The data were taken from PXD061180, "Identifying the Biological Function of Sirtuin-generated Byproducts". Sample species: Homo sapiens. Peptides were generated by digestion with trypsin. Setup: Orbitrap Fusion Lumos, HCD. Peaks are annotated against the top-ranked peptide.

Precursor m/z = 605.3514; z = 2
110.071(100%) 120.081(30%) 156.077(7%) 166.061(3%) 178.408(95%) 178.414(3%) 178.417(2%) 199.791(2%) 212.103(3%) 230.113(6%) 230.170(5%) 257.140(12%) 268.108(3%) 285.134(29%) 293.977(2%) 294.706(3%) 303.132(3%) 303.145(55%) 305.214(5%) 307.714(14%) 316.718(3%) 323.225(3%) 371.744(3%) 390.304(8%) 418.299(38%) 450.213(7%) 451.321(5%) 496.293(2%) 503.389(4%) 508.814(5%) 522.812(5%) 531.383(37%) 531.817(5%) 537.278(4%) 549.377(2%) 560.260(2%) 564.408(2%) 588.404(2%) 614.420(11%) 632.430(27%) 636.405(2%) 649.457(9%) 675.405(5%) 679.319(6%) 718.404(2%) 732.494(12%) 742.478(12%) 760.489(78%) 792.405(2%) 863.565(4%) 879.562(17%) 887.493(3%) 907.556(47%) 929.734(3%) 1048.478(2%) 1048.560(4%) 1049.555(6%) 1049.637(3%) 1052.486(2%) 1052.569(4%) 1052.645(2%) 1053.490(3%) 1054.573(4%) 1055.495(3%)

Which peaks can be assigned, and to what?
303.145 -> y2, 450.213 -> y3, 679.319 -> y5, 792.405 -> y6, 418.299 -> b1, 531.383 -> b2, 632.430 -> b3, 760.489 -> b4, 907.556 -> b5, 522.812 -> b6²⁺, 285.134 -> y2-H2O, 560.260 -> y4-H2O, 614.420 -> b3-H2O, 742.478 -> b4-H2O, 390.304 -> a1, 503.389 -> a2, 732.494 -> a4, 879.562 -> a5, 212.103 -> int. TQ-H2O, 230.113 -> int. TQ, 110.071 -> H immonium, 120.081 -> F immonium, 305.214 -> intact tag

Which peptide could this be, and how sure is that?
(tmtpro)-LITQFHF
Chance of being right: 98%